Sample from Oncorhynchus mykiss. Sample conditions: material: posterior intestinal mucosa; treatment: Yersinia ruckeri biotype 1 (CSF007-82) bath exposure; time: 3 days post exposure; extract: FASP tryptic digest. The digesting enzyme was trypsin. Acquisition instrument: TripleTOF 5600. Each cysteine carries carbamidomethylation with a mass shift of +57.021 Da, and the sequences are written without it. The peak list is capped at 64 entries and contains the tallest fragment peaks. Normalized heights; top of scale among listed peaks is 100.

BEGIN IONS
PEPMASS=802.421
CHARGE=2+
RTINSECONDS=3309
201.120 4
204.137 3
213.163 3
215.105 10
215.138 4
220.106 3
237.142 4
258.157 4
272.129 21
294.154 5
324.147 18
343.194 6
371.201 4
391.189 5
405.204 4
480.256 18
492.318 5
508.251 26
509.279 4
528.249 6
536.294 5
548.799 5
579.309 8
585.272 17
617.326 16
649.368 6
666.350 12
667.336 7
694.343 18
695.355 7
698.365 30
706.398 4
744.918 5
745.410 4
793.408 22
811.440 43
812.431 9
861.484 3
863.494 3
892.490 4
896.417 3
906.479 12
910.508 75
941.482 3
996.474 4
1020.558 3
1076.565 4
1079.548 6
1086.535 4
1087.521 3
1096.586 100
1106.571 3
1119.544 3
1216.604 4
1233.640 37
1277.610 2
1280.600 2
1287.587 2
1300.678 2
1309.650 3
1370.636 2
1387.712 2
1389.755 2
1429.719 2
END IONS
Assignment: DVGVHWVILGHSER, secure, 99%
Mods: none; Calculated mass: 1602.8267 Da; Bond coverage: 13 of 13; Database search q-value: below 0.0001; Precursor neutral mass: 1602.827 Da; Order taken from the database: none
Explained peaks:
m/z 1096.586: y9
m/z 910.508: y8
m/z 811.440: y7
m/z 1233.640: y10
m/z 698.365: y6
m/z 508.251: b5
m/z 793.408: b7
m/z 272.129: b3
m/z 694.343: b6
m/z 324.147: int HW
m/z 480.256: a5
m/z 585.272: y5
m/z 617.326: y10^2
m/z 906.479: b8
m/z 215.105: b2
m/z 528.249: y4
m/z 1079.548: y9-NH3
m/z 744.918: y13^2
m/z 294.154: int GVH
m/z 391.189: y3
m/z 536.294: int HWVI
m/z 548.799: y9^2
m/z 1216.604: y10-NH3
m/z 892.490: y8-H2O
m/z 1300.678: b12
m/z 1389.755: y12
m/z 1429.719: b13